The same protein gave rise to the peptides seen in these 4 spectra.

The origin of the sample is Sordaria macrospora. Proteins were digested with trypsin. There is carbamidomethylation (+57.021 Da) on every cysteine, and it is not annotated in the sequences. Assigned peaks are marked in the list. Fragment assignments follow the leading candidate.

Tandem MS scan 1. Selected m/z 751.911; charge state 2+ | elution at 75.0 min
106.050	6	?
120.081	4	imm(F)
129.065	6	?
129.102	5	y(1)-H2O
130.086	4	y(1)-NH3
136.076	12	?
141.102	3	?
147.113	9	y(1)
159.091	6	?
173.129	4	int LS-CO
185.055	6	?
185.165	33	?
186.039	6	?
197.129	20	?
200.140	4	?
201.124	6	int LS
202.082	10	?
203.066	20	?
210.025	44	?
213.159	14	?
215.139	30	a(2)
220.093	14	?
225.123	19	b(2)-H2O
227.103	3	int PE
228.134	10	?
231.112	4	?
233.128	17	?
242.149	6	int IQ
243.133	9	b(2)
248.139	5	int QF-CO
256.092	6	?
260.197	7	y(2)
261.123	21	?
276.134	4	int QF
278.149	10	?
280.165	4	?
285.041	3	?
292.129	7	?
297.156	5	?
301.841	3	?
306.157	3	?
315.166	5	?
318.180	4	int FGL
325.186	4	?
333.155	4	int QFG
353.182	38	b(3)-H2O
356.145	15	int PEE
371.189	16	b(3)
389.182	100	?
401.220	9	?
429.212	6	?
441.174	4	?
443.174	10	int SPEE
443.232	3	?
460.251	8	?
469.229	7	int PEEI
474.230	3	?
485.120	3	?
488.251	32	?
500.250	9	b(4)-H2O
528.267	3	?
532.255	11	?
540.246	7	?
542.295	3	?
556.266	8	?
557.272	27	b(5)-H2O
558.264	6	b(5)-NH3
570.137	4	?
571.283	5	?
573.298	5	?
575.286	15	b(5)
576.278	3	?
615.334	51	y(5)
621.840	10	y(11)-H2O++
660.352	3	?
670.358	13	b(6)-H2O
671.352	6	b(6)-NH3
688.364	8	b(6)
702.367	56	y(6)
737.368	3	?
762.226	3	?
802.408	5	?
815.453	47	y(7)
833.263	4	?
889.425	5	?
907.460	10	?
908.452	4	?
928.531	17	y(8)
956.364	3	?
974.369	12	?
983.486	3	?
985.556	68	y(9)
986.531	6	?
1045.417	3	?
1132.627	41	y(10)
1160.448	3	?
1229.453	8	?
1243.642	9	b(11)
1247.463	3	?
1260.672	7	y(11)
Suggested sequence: EIQFGLLSPEEIK
Certainty: 99%

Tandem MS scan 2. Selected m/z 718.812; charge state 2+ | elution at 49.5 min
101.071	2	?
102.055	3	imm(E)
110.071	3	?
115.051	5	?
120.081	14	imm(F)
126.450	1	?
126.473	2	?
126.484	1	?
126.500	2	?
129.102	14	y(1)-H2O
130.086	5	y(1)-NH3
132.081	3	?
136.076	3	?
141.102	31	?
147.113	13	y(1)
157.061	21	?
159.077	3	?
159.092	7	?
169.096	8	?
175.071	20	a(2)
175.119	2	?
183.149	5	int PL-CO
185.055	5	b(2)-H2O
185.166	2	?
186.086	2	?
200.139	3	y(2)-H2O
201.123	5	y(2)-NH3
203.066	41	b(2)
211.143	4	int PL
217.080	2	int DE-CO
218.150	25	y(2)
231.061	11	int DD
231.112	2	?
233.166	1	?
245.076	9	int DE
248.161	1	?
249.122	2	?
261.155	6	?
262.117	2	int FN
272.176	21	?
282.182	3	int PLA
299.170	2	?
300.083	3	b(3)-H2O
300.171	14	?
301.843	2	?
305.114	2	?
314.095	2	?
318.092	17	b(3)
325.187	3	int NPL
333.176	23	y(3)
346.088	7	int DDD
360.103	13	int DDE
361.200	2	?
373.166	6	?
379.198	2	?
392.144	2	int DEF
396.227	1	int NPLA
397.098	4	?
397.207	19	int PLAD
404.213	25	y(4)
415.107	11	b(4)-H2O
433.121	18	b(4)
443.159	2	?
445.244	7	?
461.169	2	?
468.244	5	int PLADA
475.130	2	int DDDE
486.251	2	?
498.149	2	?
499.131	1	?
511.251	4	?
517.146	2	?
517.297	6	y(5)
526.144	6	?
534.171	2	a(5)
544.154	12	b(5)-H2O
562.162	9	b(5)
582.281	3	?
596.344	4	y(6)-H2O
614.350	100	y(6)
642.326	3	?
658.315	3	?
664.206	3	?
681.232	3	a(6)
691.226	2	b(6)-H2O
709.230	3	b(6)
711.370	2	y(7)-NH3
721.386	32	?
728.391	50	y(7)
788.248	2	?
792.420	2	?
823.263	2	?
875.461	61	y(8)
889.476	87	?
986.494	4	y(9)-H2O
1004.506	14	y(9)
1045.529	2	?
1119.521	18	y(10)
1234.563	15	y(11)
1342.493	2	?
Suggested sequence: SDDDEFNPLADAK
Certainty: 99%

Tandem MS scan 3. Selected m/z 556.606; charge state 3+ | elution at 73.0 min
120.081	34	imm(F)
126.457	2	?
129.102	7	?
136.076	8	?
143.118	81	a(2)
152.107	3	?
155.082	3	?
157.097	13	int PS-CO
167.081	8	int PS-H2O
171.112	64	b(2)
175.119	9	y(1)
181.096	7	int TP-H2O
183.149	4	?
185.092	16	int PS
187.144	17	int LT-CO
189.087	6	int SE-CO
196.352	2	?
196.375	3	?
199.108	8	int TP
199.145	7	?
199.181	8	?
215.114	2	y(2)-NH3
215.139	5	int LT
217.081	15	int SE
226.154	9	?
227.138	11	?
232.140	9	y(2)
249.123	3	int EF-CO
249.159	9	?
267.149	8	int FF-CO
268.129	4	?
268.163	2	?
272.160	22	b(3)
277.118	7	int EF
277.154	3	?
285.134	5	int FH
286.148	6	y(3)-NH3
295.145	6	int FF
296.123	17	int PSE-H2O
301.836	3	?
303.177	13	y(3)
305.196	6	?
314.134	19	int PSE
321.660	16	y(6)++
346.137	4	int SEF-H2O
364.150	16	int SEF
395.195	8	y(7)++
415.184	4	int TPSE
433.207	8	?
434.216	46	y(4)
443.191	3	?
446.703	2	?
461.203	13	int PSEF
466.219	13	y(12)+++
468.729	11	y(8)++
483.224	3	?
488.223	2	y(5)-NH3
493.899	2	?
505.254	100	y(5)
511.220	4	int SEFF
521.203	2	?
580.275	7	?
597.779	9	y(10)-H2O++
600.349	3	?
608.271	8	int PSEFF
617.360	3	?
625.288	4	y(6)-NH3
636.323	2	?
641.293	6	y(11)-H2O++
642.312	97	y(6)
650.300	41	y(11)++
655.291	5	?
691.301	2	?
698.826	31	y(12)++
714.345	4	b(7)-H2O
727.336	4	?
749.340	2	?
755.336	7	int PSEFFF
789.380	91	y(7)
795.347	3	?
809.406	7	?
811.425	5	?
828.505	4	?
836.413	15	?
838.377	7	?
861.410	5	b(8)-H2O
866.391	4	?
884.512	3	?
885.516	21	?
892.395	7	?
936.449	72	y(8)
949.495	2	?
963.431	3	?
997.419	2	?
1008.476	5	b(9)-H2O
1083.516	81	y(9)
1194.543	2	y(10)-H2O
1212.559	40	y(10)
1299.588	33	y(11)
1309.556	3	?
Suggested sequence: GLTPSEFFFHAMAGR
Certainty: 99%

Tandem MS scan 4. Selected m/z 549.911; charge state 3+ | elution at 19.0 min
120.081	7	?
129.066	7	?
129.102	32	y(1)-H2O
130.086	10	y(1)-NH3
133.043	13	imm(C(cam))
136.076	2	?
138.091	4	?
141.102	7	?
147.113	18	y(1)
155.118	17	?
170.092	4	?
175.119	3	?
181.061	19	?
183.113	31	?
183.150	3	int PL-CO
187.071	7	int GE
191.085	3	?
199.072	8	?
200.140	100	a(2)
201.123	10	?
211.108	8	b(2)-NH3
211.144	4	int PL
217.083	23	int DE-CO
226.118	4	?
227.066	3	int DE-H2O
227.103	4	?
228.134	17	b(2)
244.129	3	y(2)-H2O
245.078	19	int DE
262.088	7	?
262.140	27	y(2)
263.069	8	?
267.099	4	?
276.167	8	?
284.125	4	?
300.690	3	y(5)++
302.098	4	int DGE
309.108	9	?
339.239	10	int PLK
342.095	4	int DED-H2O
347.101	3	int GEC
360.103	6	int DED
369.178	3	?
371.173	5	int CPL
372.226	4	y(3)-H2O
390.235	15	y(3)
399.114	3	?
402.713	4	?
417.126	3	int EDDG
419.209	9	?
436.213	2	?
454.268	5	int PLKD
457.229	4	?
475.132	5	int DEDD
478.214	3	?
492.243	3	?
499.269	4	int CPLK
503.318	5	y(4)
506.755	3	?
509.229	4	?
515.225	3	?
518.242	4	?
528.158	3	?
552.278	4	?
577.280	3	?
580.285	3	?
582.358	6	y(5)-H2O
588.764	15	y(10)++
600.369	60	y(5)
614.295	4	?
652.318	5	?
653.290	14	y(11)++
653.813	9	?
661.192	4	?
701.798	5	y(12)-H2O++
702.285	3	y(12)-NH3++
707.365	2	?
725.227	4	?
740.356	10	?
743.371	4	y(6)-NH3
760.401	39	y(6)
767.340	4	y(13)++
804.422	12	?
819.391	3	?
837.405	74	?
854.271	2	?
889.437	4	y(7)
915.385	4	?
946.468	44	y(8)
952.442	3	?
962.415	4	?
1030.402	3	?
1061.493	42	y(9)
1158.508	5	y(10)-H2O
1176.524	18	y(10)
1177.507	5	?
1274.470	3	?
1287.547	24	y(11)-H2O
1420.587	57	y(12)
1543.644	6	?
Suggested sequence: NLDEDDGECPLKDK
Certainty: 99%

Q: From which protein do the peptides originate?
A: DNA-directed RNA polymerase subunit (SMACR_05005, A0A8S9A4X7).